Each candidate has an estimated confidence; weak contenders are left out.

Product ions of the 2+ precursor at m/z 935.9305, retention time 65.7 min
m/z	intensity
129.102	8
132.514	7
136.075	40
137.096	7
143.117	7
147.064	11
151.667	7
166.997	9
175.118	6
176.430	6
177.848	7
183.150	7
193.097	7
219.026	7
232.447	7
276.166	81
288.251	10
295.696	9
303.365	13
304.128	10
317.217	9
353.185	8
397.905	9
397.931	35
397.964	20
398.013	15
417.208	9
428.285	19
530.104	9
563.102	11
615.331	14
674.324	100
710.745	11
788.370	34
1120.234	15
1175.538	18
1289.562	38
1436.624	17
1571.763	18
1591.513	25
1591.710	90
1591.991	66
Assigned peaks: y1 at 175.118, y2 at 276.166, y5 at 674.324, y6 at 788.370, y9 at 1175.538, y10 at 1289.562, y11 at 1436.624, b4-H2O at 417.208, a2 at 143.117, Y immonium at 136.075
Possible identities:
1. LGYTFNNC(+57.02)LNPWDTR (99%)
Modifications: carbamidomethylation on C8 | Mass error: -0.2 ppm | Explained intensity: 41% | Bond coverage: 7 of 14 | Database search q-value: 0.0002 | Measured neutral mass: 1869.846 Da

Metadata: The material is from Schistosoma mansoni. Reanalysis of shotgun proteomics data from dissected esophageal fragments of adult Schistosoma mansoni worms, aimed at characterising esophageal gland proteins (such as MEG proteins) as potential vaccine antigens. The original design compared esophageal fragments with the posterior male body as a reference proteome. Sample details: material: esophageal fragment of adult worm; time: adult, 45 days after mouse infection. The proteins were cleaved with trypsin. MS/MS acquired on Q Exactive HF.